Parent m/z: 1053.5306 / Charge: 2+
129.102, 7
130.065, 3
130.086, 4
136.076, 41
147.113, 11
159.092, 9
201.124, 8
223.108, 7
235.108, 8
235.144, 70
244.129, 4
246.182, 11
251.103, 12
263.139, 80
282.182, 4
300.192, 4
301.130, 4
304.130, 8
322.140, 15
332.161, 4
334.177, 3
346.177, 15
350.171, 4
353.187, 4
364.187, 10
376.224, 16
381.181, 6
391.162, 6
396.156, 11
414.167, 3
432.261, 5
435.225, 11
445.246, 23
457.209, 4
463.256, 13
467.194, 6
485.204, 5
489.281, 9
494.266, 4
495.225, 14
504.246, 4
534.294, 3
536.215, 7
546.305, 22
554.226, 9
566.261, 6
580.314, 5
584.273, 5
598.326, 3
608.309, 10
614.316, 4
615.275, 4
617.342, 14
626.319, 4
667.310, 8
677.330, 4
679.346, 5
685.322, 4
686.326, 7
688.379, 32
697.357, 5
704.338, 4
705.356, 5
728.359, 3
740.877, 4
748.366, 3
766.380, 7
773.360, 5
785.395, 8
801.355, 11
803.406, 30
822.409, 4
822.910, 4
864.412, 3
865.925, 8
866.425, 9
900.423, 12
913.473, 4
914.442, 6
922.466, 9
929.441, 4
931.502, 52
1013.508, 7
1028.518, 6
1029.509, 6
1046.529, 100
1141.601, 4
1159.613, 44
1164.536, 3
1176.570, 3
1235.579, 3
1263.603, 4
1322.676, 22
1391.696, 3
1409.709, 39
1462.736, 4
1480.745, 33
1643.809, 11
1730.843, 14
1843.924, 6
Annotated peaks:
- 147.113: y1
- 246.182: y2
- 432.261: y3
- 489.281: y4
- 546.305: y5
- 617.342: y6
- 688.379: y7
- 803.406: y8
- 931.502: y9
- 1046.529: y10
- 1159.613: y11
- 580.314: y11^2
- 1322.676: y12
- 1409.709: y13
- 705.356: y13^2
- 1480.745: y14
- 740.877: y14^2
- 1643.809: y15
- 822.409: y15^2
- 1730.843: y16
- 865.925: y16^2
- 1843.924: y17
- 922.466: y17^2
- 263.139: b2
- 376.224: b3
- 463.256: b4
- 626.319: b5
- 697.357: b6
- 129.102: y1-H2O
- 130.086: y1-NH3
- 785.395: y8-H2O
- 1028.518: y10-H2O
- 1029.509: y10-NH3
- 1141.601: y11-H2O
- 1391.696: y13-H2O
- 1462.736: y14-H2O
- 445.246: b4-H2O
- 608.309: b5-H2O
- 679.346: b6-H2O
- 766.380: b7-H2O
- 929.441: b8-H2O
- 235.144: a2
- 598.326: a5
- 201.124: int(LS)
- 223.108: int(SY-CO)
- 235.108: int(YA)
- 244.129: int(N(deam)K)
- 251.103: int(SY)
- 282.182: int(VLS-H2O)
- 300.192: int(VLS)
- 301.130: int(GGW)
- 304.130: int(SYA-H2O)
- 322.140: int(SYA)
- 346.177: int(LSY-H2O)
- 364.187: int(LSY)
- 435.225: int(LSYA)
- 485.204: int(YASY)
- 136.076: immonium Y
- 159.092: immonium W
- 822.910: y15^2 iso1
- 866.425: y16^2 iso1
Leading candidate: YVLSYASYIN(deam)KDAAGGWVK
ID confidence: firm
PTMs: deamidation on N10 | Theoretical neutral mass: 2105.0470 Da | Precursor error: -0.1 ppm | Bonds covered: 17 of 18 | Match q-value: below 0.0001 | Neutral mass: 2105.047 Da

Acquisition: The sample derives from Prevotella intermedia ATCC 25611 = DSM 20706. Sample conditions: strain: ATCC 25611. The sample was digested using trypsin. Tandem mass spectra were obtained on Orbitrap Fusion Lumos.